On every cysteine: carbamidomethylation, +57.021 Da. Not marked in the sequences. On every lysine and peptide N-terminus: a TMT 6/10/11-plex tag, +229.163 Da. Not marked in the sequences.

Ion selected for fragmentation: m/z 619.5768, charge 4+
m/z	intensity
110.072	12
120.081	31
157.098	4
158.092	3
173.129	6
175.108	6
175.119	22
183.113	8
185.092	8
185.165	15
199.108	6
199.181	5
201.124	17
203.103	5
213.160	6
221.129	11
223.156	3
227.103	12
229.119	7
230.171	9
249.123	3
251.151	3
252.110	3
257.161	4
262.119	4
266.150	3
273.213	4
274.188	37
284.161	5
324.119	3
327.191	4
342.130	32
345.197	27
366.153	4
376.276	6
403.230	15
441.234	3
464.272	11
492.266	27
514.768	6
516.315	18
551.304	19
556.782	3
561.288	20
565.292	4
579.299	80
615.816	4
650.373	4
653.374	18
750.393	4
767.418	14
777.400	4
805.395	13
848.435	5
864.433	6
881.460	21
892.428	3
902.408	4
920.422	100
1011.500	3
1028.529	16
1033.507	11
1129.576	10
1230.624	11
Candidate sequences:
  DFSPEDIIVTTFNNHIEVR	firm
Modified residues: only the fixed ones | Chemical formula: C108[13C]4H172N27[15N]O35 | Monoisotopic mass: 2474.2644 Da | Error: +5.5 ppm | Share of listed intensity explained: 96% | Bond coverage: 16 of 18 | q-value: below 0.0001 | From protein: Heat shock protein beta-7 (Hspb7, P35385) | Residues: 89-107 | Observed mass: 2474.278 Da
Assigned peaks: 110.07 = H immonium, 120.08 = F immonium, 157.10 = internal SP-CO, 158.09 = y1-NH3, 173.13 = internal VT-CO, 175.11 = internal TT-CO, 175.12 = y1, 183.11 = internal VT-H2O, 185.09 = internal SP, 185.17 = internal IV-CO, 199.11 = internal PE-CO, 201.12 = internal VT, 203.10 = internal TT, 213.16 = internal IV, 221.13 = internal TF-CO, 223.16 = internal HI-CO, 227.10 = internal PE, 229.12 = internal DI, 230.17 = tag ion, 249.12 = internal TF, 251.15 = internal HI, 252.11 = internal NH, 257.16 = y2-NH3, 262.12 = internal FN, 274.19 = y2, 324.12 = internal PED-H2O, 327.19 = y5(2+), 342.13 = internal PED, 345.20 = b1, 366.15 = internal NNH, 403.23 = y3, 441.23 = y7(2+), 464.27 = a2, 492.27 = b2, 514.77 = y8(2+), 516.32 = y4, 551.30 = a3, 556.78 = y9-NH3(2+), 561.29 = b3-H2O, 565.29 = y9(2+), 579.30 = b3, 615.82 = y10(2+), 653.37 = y5, 750.39 = y6-NH3, 767.42 = y6, 777.40 = a5, 805.40 = b5, 864.43 = y7-NH3, 881.46 = y7, 892.43 = a6, 902.41 = b6-H2O, 920.42 = b6, 1011.50 = y8-NH3, 1028.53 = y8, 1033.51 = b7, 1129.58 = y9, 1230.62 = y10

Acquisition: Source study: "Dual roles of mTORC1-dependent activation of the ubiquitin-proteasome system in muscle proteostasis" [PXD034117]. Origin (species): Mus musculus. For digestion, trypsin was used. The measurements were made on Q Exactive HF.